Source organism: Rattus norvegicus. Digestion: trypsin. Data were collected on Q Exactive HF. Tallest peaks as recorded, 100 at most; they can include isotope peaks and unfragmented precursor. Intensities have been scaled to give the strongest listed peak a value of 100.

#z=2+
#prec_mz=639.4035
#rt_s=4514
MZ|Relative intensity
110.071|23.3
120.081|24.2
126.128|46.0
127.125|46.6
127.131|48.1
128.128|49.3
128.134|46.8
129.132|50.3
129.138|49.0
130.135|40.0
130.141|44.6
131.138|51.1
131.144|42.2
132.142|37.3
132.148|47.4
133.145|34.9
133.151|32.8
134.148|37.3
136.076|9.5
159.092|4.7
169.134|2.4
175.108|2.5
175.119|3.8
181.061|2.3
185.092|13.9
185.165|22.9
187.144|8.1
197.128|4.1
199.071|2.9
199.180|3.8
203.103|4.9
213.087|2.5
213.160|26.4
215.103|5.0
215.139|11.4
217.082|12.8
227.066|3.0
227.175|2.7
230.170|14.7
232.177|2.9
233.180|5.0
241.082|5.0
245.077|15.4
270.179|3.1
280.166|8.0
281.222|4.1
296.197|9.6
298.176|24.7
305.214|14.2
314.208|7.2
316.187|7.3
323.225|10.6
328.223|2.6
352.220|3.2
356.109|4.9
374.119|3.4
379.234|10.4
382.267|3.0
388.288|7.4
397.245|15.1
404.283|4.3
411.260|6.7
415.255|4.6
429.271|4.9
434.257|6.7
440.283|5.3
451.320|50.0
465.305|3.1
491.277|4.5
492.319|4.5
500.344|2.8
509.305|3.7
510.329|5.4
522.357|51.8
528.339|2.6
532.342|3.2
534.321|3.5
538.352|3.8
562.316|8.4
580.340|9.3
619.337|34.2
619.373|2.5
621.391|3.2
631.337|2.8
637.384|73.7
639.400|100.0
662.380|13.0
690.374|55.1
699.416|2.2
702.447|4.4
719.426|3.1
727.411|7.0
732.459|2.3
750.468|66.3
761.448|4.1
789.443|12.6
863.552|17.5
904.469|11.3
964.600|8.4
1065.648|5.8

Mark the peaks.
precursor^2 (639.40); y3 (637.38); y4 (750.47); y2 (522.36); reporter ion (131.14); reporter ion (129.13); y1 (451.32); reporter ion (128.13); reporter ion (129.14); reporter ion (127.13); reporter ion (132.15); reporter ion (128.13); reporter ion (127.13); reporter ion (126.13); reporter ion (130.14); reporter ion (131.14); reporter ion (130.14); reporter ion (132.14); reporter ion (134.15); reporter ion (133.15); reporter ion (133.15); b2 (213.16); int LTT-18 (298.18); a2 (185.17); y5 (863.55); b4-18 (397.25); cleaved tag (305.21); int TT-18 (185.09); int LT (215.14); b3-18 (296.20); y6 (964.60); int LT-28 (187.14); int LTT (316.19); b3 (314.21); y7 (1065.65); b5-18 (510.33); int LTTL (429.27); int TT (203.10); b4 (415.26); int LT-18 (197.13); int LL-28 (199.18); a5 (500.34); int LL (227.18); b5 (528.34); int TLL (328.22); int TT-28 (175.11); y3-18 (619.37); y4-18 (732.46)

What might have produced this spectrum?
VLTTLLDAK(tmtpro)
P(correct): 99%
Next best: none close

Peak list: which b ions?
b2, b3, b4 and b5.

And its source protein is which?
Protein phosphatase 1F (Ppm1f, Q9WVR7), residues 111 to 119.

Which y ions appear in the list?
y1, y2, y3, y4, y5, y6 and y7.

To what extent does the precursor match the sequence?
Theoretical m/z = 639.4036, thus error = -0.2 ppm.